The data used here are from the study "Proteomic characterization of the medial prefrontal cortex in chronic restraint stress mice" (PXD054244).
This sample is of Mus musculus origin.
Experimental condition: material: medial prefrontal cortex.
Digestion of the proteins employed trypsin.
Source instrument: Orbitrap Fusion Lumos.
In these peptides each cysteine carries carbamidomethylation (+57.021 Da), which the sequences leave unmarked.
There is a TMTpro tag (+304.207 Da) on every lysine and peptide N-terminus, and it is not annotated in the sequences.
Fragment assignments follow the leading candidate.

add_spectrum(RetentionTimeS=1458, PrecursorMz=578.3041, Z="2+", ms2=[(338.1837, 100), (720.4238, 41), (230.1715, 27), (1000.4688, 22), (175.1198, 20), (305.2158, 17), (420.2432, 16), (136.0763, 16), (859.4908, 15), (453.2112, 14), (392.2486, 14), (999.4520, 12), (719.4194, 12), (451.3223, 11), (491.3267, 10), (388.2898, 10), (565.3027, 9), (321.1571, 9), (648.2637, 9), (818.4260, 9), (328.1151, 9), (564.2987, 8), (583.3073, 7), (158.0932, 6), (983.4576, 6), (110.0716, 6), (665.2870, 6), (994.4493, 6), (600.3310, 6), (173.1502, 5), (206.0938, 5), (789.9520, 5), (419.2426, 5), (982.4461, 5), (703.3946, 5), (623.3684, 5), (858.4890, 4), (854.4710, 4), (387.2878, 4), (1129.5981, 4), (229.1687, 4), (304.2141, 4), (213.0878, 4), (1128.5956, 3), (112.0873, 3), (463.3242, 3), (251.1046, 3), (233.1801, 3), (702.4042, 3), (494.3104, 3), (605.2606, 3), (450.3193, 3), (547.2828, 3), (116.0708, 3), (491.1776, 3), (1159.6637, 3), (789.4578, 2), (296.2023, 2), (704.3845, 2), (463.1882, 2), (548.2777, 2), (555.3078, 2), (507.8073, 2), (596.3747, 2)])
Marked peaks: 112.0873 Imm-R-NH3, 136.0763 Imm-Y, 158.0932 y1-NH3, 175.1198 y1, 305.2158 cleaved tag, 321.1571 y2-NH3, 328.1151 internal-PDD, 338.1837 y2, 392.2486 b1, 453.2112 y3, 463.3242 a2, 491.1776 internal-PDDY, 648.2637 y5-NH3, 665.2870 y5, 703.3946 b4, 818.4260 b5
Likeliest peptide: SVPDDYR - probable
Modifications: only the fixed ones | Chemical formula: C44[13C]7H79N11[15N]2O17 | Monoisotopic mass: 1154.5892 Da | Matched intensity: 42% | Bonds covered: 5 of 6 | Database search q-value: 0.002 | Source protein: Lethal(2) giant larvae protein homolog 1 (Llgl1, Q80Y17) | Location: 183-189 | Observed mass: 1154.594 Da